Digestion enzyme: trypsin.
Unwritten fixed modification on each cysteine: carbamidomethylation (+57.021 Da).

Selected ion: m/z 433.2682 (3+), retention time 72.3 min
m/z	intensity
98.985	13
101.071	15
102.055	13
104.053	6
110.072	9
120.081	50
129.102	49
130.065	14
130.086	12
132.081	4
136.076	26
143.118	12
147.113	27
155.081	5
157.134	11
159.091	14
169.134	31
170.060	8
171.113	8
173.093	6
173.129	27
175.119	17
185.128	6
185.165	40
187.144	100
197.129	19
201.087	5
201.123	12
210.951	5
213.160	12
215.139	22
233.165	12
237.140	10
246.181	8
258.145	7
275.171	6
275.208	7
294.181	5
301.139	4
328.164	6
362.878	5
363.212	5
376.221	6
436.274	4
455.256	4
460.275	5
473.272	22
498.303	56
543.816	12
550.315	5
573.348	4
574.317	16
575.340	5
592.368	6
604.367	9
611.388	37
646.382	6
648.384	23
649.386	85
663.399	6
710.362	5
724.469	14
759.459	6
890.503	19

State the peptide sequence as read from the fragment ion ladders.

Neutral mass 1296.783 Da (precursor m/z 433.2682, 3+).

y-ion series, C-terminus onward, starting at 19.018 (water plus a proton):
y1 147.113: +128.095 = K
y2 275.171: +128.058 = Q
y3 376.221: +101.050 = T
y4 473.272: +97.051 = P
y5 574.317: +101.045 = T
Remaining mass between the last y ion and MH+: 723.47 = a gap, not read here

Here is the b series, read from the N-terminus and starting from a proton (1.007):
b 498.303: +497.296 = a gap, not read here
b 611.388: +113.085 = L/I
b 724.469: +113.081 = L/I

Together the steps give <497.296>LLTPTQK, with each open stretch written as its mass. Each L may be isoleucine.

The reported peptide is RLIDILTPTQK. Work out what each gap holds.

Gap 497.296 -> RLID (497.296)
Whole peptide: calculated 1296.777 Da, measured 1296.783.

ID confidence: confident, 99%
Assigned peaks: 498.303 = b4, 129.102 = y1-18, 611.388 = b5, 147.113 = y1, 473.272 = y4, 574.317 = y5, 101.071 = immonium Q, 724.469 = b6, 130.086 = y1-17, 237.140 = y4^2+, 258.145 = y2-17, 376.221 = y3, 275.171 = y2, 455.256 = y4-18